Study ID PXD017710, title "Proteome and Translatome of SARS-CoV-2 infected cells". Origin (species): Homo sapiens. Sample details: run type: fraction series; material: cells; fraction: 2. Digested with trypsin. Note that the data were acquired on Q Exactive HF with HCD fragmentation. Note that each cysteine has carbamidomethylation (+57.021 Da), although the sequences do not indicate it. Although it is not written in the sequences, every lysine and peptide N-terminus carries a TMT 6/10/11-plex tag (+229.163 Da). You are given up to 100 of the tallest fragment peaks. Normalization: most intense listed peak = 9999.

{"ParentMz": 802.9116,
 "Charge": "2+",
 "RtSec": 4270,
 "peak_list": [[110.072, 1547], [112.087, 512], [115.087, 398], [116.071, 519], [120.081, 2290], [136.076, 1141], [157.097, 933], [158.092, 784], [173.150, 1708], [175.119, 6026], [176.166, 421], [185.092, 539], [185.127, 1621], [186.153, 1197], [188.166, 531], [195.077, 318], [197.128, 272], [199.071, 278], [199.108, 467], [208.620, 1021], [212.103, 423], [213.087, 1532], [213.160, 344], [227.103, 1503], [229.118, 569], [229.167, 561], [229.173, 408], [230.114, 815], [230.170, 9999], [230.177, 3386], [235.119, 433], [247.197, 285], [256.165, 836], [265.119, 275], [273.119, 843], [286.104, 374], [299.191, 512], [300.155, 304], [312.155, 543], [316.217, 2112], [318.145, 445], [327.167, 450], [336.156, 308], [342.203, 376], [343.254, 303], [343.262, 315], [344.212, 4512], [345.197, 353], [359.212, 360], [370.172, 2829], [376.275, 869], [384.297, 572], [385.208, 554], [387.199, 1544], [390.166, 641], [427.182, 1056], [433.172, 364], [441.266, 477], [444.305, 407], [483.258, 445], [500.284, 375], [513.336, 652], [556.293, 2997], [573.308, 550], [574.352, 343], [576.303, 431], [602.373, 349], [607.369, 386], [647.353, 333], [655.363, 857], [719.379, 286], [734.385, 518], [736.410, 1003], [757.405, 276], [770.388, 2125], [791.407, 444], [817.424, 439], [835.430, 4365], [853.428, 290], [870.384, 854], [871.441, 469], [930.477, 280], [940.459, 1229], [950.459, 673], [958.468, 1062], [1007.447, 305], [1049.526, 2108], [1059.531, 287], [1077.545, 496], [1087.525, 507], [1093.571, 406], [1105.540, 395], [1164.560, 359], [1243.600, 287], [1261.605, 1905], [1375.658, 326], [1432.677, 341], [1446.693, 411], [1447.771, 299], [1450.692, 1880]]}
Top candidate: NPDVDTSFLPDR
Conf.: near certain
Chemical formula: C67[13C]4H110N17[15N]O24 | Mass error: +2.6 ppm | Intensity explained: 60% | Bonds covered: 10 of 11 | Observed mass: 1603.809 Da | Stretches of unproven order: P10-D11
What each peak is: [(112.087, "imm. R-NH3"), (120.081, "imm. F"), (158.092, "y1-NH3"), (175.119, "y1"), (185.092, "PD-CO internal"), (213.087, "PD internal"), (230.170, "intact tag"), (273.119, "y2-NH3"), (312.155, "PDV internal"), (316.217, "a1"), (318.145, "TSF-H2O internal"), (336.156, "TSF internal"), (344.212, "b1"), (370.172, "y3-NH3"), (387.199, "y3"), (427.182, "PDVD internal"), (441.266, "b2"), (483.258, "y4-NH3"), (500.284, "y4"), (556.293, "b3"), (647.353, "y5"), (655.363, "b4"), (734.385, "y6"), (770.388, "b5"), (817.424, "y7-H2O"), (835.430, "y7"), (853.428, "b6-H2O"), (871.441, "b6"), (930.477, "a7"), (940.459, "b7-H2O"), (950.459, "y8"), (958.468, "b7"), (1049.526, "y9"), (1077.545, "a8"), (1087.525, "b8-H2O"), (1105.540, "b8"), (1164.560, "y10"), (1243.600, "y11-H2O"), (1261.605, "y11")]